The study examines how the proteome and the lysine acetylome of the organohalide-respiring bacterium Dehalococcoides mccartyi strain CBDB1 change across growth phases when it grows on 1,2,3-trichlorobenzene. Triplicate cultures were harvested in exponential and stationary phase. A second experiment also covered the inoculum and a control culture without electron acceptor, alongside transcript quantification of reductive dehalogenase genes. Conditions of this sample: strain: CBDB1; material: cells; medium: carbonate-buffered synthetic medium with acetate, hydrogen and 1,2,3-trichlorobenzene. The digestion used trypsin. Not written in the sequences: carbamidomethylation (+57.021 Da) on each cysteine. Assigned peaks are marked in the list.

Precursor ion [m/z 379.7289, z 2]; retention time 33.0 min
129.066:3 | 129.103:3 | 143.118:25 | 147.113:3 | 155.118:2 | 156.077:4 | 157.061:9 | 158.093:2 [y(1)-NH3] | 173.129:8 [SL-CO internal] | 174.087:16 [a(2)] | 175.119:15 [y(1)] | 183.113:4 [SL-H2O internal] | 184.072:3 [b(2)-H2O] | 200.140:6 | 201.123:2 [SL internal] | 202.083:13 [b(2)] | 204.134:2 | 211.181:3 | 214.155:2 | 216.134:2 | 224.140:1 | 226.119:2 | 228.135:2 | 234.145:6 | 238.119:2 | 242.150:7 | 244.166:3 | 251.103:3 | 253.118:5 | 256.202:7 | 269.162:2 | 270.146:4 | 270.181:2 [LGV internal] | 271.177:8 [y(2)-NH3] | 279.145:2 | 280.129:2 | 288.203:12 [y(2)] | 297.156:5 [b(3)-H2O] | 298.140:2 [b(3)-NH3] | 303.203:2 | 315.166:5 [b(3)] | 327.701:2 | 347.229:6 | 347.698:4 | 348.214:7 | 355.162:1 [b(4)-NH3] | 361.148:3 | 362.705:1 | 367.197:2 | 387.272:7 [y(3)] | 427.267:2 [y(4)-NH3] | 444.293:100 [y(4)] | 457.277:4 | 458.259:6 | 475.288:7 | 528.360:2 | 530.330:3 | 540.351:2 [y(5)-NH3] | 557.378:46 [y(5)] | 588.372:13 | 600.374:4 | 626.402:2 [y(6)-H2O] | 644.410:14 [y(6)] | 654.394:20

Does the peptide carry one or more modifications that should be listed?
No reportable modification.

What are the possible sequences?
NSLGVLR
Match probability: 0.99
Alternatives: none

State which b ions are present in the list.
b2 and b3.